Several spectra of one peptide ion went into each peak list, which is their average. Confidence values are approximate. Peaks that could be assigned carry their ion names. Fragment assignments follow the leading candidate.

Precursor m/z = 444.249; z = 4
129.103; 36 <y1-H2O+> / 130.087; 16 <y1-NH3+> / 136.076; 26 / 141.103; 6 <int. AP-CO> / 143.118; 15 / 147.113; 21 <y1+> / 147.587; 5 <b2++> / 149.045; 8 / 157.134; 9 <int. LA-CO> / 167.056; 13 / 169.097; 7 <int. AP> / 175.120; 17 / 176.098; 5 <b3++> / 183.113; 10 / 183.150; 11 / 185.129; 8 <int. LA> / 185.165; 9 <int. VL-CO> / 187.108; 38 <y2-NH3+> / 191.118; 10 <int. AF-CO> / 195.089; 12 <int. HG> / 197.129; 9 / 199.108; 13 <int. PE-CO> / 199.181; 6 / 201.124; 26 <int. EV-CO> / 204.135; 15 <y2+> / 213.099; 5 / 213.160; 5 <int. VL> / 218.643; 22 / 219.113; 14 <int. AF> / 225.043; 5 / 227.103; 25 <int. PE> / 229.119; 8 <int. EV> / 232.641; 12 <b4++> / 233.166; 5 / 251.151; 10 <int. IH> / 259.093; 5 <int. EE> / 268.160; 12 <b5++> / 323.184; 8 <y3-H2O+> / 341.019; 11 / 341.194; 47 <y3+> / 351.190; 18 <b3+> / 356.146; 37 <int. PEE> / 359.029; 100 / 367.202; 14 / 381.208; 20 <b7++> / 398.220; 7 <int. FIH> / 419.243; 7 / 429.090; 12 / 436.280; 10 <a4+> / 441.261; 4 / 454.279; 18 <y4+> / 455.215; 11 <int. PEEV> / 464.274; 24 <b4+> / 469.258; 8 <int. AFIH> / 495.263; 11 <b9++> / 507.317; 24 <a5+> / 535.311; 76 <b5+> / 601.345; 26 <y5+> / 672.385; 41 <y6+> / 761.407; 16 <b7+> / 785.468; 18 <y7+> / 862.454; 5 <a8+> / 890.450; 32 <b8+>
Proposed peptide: RHGLAPEEVLAFIHGK (confident, 99%)
Modifications: none | Elemental formula: C81H128N24O21 | Monoisotopic mass: 1772.9686 Da | Bonds covered: 13 of 15 | Organism: Escherichia coli | Residues the ladder does not order: R1-H2, P6-E7

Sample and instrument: The sample under study is from Escherichia coli. Dissociation method: HCD.